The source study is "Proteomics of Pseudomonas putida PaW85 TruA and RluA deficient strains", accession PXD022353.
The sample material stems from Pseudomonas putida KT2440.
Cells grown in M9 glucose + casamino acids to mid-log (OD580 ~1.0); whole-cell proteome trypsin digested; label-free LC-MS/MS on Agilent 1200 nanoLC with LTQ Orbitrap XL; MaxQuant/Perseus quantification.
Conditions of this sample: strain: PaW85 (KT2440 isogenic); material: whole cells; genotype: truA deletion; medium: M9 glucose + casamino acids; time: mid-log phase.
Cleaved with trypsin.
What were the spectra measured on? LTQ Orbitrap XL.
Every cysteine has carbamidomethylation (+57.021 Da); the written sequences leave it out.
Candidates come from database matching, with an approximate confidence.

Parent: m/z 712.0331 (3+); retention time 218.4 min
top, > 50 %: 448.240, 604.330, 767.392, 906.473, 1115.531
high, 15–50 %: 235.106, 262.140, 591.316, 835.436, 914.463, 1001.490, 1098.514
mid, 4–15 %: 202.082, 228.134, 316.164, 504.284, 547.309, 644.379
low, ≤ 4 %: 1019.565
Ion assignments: y2 at 262.140 | y4 at 448.240 | y5 at 547.309 | y6 at 604.330 | y7 at 767.392 | y8 at 914.463 | y9 at 1001.490 | y10 at 1115.531 | b4 at 504.284 | b5 at 591.316 | b7 at 835.436 | b8 at 906.473 | b9 at 1019.565 | y10-NH3 at 1098.514 | a2 at 235.106 | NS internal at 202.082 | LN internal at 228.134 | PFA internal at 316.164
Proposed peptides:
* DFKISPFALNSFYGVSVDK | 99%
Calculated monoisotopic mass: 2133.0783 Da | Intensity explained: 98% | Bonds covered: 12 of 18 | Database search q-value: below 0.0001 | Protein: Dipeptide ABC transporter-periplasmic binding protein (dppA-III, Q88PG5) | Protein's organism: Pseudomonas putida | Precursor neutral mass: 2133.077 Da | Residues whose order the peaks leave open: D1-I4, P6-F7, S16-V17, D18-K19